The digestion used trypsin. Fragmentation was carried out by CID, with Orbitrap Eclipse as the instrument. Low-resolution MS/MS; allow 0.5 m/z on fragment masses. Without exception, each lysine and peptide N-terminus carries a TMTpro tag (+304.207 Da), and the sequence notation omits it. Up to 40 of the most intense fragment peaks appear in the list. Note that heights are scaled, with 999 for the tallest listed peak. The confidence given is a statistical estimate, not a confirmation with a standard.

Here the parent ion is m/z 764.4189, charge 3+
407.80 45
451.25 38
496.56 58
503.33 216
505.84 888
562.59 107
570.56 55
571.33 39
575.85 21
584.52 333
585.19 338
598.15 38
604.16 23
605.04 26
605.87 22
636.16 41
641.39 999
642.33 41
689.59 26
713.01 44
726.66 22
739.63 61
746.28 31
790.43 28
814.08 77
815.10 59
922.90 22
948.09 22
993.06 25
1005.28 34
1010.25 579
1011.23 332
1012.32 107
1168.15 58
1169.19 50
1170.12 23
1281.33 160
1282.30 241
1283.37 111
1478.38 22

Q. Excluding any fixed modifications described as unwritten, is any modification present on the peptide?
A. Yes, modified as follows: oxidation on M14.

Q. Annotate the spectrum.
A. [(641.39, "b9^2+"), (505.84, "y6^2+"), (1010.25, "y6"), (585.19, "b8^2+"), (1011.23, "y6 isotope"), (503.33, "b7^2+"), (1281.33, "b9"), (562.59, "y7^2+"), (814.08, "y4"), (1168.15, "b8"), (1169.19, "b8 isotope"), (713.01, "y3"), (598.15, "y2"), (1005.28, "b7"), (689.59, "b10^2+"), (604.16, "b3"), (948.09, "b6")]

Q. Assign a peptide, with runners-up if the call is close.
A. SIVTDQGYIPVTDM[Oxidation]K
Match confidence: very strong, 99%
Other contenders: -

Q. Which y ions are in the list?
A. y2, y3, y4, y6 and y7.